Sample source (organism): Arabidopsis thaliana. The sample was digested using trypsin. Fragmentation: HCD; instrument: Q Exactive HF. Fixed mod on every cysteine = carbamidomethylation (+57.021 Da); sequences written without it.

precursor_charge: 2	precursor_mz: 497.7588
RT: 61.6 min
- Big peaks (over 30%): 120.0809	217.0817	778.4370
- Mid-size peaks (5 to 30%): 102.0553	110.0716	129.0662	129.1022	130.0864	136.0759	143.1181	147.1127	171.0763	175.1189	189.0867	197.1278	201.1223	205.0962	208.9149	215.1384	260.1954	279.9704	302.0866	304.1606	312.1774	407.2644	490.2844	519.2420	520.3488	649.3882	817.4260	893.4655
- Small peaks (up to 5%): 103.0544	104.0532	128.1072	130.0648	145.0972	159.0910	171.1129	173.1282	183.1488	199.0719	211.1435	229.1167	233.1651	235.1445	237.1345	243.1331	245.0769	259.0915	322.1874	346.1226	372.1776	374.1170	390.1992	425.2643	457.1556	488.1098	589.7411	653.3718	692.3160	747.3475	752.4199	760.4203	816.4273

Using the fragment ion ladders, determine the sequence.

Charge 2+ and m/z 497.7588 put the neutral mass of the precursor at 993.503 Da.

y series, reading in from the C-terminus, initial value water plus a proton (19.018):
y1 147.1127: +128.0949 = K
y2 260.1954: +113.0827 = L/I
y3 407.2644: +147.0690 = F
y4 520.3488: +113.0844 = L/I
y5 649.3882: +129.0394 = E
y6 778.4370: +129.0488 = E
y7 893.4655: +115.0285 = D
Last y -> MH+ (whole peptide): 101.04 = T

b-ion ladder, read starting at the N-terminus, from a single proton (1.007):
b2 217.0817: +216.0744 = a gap that could be D + T, or E + S
b3 346.1226: +129.0409 = E

TDEEIFIK, calculated mass 993.502 Da, is the peptide that was matched. The masses do not tell L from I, so that choice is not read from the ladders.

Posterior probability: 0.99
Fragment matches: 147.1127 [y1 +K]; 260.1954 [y2 +I]; 407.2644 [y3 +F]; 520.3488 [y4 +I]; 649.3882 [y5 +E]; 778.4370 [y6 +E]; 893.4655 [y7 +D]; 217.0817 [b2 +TD]; 346.1226 [b3 +E]; 129.1022 [y1-H2O]; 130.0864 [y1-NH3]; 760.4203 [y6-H2O]; 199.0719 [b2-H2O]; 457.1556 [b4-H2O]; 189.0867 [a2]; 215.1384 [EI-CO internal]; 243.1331 [EI internal]; 245.0769 [DE internal]; 259.0915 [EE internal]; 372.1776 [EEI internal]; 374.1170 [DEE internal]; 390.1992 [EIF internal]; 519.2420 [EEIF internal]; 102.0553 [imm E]; 120.0809 [imm F]